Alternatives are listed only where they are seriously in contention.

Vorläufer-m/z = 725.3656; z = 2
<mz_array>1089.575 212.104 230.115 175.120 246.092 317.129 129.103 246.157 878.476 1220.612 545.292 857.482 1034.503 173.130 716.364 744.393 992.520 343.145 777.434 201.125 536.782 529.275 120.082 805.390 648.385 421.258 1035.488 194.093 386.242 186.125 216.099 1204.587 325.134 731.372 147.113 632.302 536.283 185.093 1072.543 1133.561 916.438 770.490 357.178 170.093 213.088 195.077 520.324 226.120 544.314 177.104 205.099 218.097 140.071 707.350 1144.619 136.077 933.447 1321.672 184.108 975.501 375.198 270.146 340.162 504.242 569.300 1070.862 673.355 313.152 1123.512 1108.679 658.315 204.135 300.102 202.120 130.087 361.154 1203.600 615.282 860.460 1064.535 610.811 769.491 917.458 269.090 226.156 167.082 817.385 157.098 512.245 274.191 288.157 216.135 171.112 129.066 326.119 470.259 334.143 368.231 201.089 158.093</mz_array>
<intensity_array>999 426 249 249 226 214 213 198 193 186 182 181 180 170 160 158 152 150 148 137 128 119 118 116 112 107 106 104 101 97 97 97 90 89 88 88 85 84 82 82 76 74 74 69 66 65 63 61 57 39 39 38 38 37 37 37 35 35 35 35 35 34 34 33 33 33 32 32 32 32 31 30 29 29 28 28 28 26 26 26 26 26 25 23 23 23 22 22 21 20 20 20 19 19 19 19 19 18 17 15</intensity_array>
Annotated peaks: 175.120 y1; 274.191 y2; 421.258 y3; 520.324 y4; 648.385 y5; 777.434 y6; 878.476 y7; 992.520 y8; 1089.575 y9; 545.292 y9 2+; 1220.612 y10; 610.811 y10 2+; 1321.672 y11; 230.115 b2; 361.154 b3; 158.093 y1-NH3; 860.460 y7-H2O; 975.501 y8-NH3; 1072.543 y9-NH3; 536.283 y9-H2O 2+; 536.782 y9-NH3 2+; 1203.600 y10-NH3; 212.104 b2-H2O; 213.088 b2-NH3; 343.145 b3-H2O; 202.120 a2; 716.364 precursor-H2O 2+; 216.099 int(NT); 313.152 int(PNT); 357.178 int(EQV); 120.082 Imm-F
Ranked matches:
  QTMPNTEQVFVR | firm
Modifications: none; Elemental formula: C62H100N18O20S; Monoisotopic mass: 1448.7082 Da; Backbone bonds with an ion: 11 of 11; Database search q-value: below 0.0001; Neutral mass: 1448.717 Da; Order not shown by the fragments: none

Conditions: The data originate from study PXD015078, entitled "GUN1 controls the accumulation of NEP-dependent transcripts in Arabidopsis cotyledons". Organism of origin: Arabidopsis thaliana. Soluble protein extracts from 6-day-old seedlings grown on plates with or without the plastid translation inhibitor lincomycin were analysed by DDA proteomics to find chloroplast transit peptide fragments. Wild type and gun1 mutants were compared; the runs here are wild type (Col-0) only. Sample details: strain: Col-0; genotype: wild type; material: seedlings (cotyledons); treatment: lincomycin; time: 6 days after sowing; extract: soluble protein fraction. The protease used was trypsin. Data acquired on Q Exactive.